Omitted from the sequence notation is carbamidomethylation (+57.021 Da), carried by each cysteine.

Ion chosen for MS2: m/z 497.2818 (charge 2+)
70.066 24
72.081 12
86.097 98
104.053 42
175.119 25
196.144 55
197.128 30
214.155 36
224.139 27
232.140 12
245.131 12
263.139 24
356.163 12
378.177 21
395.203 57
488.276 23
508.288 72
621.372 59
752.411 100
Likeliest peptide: QLMLLYGR
Reliability: very high, 99%
Other possibilities: none in contention
PTMs: none; Cleavages seen: 6 of 7; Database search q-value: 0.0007; From protein: RCG31930 (Mup4, A0A8I6A4R9); Position in protein: 134-141; Organism: Rattus norvegicus; Observed mass: 992.549 Da; Termini: one end was not made by the enzyme; Order not fixed by the main ion series: Q1-L2
Fragment assignments: 752.411 y6+, 86.097 immonium L/I, 508.288 y4+, 621.372 y5+, 395.203 y3+, 104.053 immonium M, 214.155 a2+, 224.139 b2-H2O+, 175.119 y1+, 488.276 precursor-H2O++, 378.177 y3-NH3+, 356.163 b3-NH3+, 245.131 int. LM, 232.140 y2+

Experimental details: Organism(s): Rattus norvegicus. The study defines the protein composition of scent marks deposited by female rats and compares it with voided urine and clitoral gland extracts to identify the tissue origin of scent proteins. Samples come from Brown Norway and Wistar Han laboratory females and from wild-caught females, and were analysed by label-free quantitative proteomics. Digestion protease: trypsin.